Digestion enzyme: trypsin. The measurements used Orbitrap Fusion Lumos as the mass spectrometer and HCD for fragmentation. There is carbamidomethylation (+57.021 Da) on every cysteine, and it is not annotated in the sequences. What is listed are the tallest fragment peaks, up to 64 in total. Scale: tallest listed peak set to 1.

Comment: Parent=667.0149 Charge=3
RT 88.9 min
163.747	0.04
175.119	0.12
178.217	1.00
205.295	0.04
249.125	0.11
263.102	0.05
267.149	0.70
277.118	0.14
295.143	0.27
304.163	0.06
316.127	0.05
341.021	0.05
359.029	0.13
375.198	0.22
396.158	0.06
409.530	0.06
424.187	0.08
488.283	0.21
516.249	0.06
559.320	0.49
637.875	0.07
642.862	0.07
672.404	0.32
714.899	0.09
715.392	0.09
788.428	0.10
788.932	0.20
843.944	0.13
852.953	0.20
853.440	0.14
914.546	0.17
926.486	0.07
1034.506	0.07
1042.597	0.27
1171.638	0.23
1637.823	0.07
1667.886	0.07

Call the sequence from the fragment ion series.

Charge 3+ and m/z 667.0149 put the neutral mass of the precursor at 1998.023 Da.

Here is the y series, read from the C-terminus and starting from water plus a proton (19.018):
y1 175.119: +156.101 = R
y2 304.163: +129.044 = E
y3 375.198: +71.035 = A
y4 488.283: +113.085 = L/I
y5 559.320: +71.037 = A
y6 672.404: +113.084 = L/I
y 914.546: +242.142 = a gap that fits E + L/I, or K + N (order open)
y 1042.597: +128.051 = Q
y 1171.638: +129.041 = E
MH+ minus the last y ion: 827.39 = a gap, left open

b ions, from the N-terminus, starting at a proton (1.007):
b2 295.143: +294.136 = perhaps F + F
b3 424.187: +129.044 = E

Across the two ladders, b 424.187 to the complement of y 1171.638: 404.21 = a gap, left open

Result: (294.136 Da)E(404.21 Da)EQ(242.142 Da)LALAER, incomplete where a mass is shown. Each L may be isoleucine.

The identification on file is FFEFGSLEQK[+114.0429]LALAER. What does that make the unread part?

The gap of 294.136 is FF, calculated 294.137.
The gap of 404.21 is FGSL, calculated 404.206.
The gap of 242.142 is K[+114.0429], calculated 242.138.
Whole peptide: calculated 1998.021 Da, measured 1998.023.

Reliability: 99%
Annotation: 175.119 y1 | 249.125 int. FE-CO | 267.149 a2 | 277.118 int. FE | 295.143 b2 | 304.163 y2 | 375.198 y3 | 424.187 b3 | 488.283 y4 | 559.320 y5 | 642.862 y10++ | 672.404 y6 | 714.899 y12++ | 788.428 y13++ | 843.944 y14-H2O++ | 852.953 y14++ | 914.546 y7 | 926.486 y15++ | 1042.597 y8 | 1171.638 y9